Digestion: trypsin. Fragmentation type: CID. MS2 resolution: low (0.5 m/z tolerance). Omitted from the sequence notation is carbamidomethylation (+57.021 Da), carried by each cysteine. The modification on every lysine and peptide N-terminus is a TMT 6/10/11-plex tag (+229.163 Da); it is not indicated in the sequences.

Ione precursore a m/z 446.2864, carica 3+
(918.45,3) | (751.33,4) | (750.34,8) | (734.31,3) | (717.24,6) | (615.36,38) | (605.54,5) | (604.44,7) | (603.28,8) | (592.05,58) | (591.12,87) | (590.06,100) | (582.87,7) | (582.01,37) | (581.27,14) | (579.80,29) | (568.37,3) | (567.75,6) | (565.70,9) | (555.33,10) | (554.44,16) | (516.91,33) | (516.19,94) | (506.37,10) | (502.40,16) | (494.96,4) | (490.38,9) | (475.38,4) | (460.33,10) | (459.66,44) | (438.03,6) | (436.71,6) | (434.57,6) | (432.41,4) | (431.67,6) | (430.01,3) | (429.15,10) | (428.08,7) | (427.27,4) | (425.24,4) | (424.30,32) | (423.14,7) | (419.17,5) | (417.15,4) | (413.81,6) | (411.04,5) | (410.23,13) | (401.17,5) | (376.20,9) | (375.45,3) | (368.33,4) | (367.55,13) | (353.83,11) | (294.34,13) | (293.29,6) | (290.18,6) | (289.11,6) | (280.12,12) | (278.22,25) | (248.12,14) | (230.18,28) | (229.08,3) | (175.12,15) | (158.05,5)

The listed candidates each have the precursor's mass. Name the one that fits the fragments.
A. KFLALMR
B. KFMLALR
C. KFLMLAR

Answer: A
b and y ions that find a matching peak: 14 for A, 8 for B and 10 for C.

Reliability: 0.99
Peak assignments: 158.05 = y1-17, 175.12 = y1, 289.11 = y2-17, 294.34 = b1^2+, 376.20 = y6^2+, 419.17 = y3, 424.30 = b3^2+, 459.66 = b4^2+, 490.38 = y4, 516.19 = b5^2+, 582.01 = b6^2+, 603.28 = y5, 750.34 = y6, 751.33 = y6 iso1